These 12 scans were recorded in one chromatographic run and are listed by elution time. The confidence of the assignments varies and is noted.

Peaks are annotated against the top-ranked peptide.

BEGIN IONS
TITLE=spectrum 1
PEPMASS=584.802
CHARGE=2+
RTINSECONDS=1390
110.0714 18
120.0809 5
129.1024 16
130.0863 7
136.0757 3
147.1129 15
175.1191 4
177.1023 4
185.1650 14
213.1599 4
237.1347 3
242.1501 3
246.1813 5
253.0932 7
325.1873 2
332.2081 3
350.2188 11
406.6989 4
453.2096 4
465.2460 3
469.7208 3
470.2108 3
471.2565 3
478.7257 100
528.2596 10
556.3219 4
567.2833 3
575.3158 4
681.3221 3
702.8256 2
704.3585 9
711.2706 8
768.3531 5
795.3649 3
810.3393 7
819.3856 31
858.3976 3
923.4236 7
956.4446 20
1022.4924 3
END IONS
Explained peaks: nothing assigned
Best match: no peptide assigned

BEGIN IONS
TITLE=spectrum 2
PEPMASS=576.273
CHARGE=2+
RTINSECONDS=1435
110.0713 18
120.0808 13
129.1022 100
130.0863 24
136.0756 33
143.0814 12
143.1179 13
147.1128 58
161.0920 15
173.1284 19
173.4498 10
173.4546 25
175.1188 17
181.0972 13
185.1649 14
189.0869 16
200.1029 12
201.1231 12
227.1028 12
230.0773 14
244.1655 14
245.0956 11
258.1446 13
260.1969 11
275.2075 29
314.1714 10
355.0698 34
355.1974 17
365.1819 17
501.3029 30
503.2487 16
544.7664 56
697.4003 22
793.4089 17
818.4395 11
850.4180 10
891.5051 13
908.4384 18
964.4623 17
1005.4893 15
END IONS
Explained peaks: nothing assigned
Best match: not identified

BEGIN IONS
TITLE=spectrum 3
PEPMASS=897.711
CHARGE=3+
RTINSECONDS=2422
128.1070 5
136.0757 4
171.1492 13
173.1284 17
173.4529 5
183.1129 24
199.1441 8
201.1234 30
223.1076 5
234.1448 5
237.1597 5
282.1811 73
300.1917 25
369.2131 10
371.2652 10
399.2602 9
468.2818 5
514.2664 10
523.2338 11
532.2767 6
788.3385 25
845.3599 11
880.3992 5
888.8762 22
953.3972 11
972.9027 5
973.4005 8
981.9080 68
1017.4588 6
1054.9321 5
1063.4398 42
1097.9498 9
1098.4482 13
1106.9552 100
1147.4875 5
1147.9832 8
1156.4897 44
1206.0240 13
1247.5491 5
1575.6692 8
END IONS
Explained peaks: nothing assigned
Best match: unidentified

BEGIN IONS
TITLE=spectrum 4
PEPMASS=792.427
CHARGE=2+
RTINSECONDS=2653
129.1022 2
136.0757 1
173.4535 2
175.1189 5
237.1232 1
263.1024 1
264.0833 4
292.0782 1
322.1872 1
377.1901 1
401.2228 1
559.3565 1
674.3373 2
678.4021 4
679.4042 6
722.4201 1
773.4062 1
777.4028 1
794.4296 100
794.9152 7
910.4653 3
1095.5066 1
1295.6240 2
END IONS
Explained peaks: nothing assigned
Best match: no confident match

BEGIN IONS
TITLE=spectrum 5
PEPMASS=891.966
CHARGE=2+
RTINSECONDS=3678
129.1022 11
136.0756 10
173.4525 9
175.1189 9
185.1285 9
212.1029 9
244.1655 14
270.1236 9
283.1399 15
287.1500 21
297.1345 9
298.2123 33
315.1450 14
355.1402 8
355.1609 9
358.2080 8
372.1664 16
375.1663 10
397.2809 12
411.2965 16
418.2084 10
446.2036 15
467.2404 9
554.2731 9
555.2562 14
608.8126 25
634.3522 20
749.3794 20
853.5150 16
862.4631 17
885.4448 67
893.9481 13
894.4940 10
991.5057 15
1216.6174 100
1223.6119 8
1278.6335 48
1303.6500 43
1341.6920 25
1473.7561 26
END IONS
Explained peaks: nothing assigned
Best match: no reliable match

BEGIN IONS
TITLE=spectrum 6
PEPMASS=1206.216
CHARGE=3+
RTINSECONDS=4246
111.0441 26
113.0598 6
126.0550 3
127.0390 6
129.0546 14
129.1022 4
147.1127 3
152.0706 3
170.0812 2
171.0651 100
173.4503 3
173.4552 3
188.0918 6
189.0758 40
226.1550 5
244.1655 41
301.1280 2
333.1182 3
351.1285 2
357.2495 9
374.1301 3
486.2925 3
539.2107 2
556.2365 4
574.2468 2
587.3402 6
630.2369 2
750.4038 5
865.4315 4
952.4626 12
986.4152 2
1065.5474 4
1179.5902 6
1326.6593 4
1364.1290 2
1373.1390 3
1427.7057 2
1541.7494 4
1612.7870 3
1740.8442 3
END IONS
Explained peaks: nothing assigned
Best match: unassigned

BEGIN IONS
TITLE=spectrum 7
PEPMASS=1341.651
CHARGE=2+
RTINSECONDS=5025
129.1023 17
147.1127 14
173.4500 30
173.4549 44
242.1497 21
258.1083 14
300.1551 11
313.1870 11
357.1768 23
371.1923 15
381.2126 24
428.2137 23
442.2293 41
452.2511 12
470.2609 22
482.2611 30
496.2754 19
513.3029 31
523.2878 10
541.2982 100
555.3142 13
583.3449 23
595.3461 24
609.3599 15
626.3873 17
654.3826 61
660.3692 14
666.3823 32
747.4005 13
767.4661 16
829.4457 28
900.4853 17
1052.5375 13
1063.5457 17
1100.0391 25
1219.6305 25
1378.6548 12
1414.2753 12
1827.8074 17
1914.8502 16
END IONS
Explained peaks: nothing assigned
Best match: unassigned
Seems to contain ions of: ALGAEVILSGDNYDEAYAYALTYAK/2 at m/z 1341.14, with y1 (147.1127) | b3 (242.1497) | b4 (313.1870) | y3 (381.2126) | b5 (442.2293) | y4 (482.2611) | b6 (541.2982) | y5 (595.3461) | b7 (654.3826) | y6 (666.3823) | b8 (767.4661) | y7 (829.4457) | y8 (900.4853) | y9 (1063.5457) | y12 (1378.6548) | y16 (1827.8074) | y17 (1914.8502)

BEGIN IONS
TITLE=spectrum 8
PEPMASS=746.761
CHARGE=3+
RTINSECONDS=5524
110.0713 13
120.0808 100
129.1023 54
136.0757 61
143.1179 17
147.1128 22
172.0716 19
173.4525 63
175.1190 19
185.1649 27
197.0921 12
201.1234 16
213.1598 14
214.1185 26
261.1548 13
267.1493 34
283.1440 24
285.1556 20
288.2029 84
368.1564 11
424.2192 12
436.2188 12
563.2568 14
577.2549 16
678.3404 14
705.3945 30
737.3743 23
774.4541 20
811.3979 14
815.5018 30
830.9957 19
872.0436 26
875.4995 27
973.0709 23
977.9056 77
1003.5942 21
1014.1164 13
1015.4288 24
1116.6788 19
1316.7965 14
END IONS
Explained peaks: F immonium (120.0808) | Y immonium (136.0757) | y1-H2O (129.1023) | a2 (267.1493) | b15^2 (875.4995) | y1 (147.1128) | int. GNI (285.1556)
Best match: FFGNIIYLQVLGDRLVAATK, probability 0.40

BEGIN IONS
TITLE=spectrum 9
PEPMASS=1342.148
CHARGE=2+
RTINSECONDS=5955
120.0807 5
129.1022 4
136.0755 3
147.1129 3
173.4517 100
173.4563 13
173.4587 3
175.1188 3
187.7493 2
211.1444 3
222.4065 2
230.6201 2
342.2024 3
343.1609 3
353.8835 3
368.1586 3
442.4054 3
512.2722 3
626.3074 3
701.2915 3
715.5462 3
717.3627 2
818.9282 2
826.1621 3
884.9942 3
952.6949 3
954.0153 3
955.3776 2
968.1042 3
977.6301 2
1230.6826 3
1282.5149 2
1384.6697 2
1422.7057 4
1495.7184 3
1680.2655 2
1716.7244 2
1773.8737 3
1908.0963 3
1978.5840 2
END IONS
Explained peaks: nothing assigned
Best match: unidentified

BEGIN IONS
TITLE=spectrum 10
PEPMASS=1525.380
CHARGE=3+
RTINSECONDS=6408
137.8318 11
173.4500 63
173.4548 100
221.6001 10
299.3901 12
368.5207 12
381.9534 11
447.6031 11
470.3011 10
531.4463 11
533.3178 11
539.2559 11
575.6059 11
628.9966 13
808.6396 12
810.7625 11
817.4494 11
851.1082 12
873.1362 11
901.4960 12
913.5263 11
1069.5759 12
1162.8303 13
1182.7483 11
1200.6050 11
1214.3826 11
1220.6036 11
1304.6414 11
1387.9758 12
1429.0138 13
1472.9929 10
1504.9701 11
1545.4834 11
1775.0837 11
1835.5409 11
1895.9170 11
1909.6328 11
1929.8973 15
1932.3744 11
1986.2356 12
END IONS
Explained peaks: nothing assigned
Best match: no reliable match

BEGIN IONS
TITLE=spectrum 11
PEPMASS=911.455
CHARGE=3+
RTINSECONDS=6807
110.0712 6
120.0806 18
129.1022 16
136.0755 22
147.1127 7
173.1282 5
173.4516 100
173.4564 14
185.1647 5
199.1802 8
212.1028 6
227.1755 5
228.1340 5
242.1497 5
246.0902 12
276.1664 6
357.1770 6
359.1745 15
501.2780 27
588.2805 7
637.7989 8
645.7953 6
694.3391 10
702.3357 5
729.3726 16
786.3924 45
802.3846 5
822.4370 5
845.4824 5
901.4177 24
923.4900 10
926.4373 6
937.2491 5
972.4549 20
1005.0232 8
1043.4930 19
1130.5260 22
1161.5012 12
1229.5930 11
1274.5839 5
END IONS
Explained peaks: nothing assigned
Best match: unidentified

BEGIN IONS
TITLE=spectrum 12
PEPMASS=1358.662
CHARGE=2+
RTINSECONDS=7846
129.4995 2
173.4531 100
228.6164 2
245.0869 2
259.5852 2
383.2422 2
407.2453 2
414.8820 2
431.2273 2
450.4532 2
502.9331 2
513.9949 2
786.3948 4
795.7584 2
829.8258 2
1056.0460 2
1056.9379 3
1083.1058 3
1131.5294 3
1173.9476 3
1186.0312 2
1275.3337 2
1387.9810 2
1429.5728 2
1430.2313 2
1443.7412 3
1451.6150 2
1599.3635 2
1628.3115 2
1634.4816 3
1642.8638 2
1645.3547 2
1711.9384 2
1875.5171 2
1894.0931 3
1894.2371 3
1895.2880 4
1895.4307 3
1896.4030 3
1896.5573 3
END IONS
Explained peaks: nothing assigned
Best match: no confident match

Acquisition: The study's record names Sulfurospirillum multivorans and Sulfurospirillum cavolei NBRC 109482. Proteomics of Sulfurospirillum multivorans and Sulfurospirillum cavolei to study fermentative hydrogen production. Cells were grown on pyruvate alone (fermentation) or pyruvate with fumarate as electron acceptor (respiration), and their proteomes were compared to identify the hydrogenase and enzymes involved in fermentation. Recorded for this sample: material: cells; extract: crude extract, short SDS gel cleanup. Protein cleavage by trypsin. Instrument: Orbitrap Fusion; fragmentation: HCD.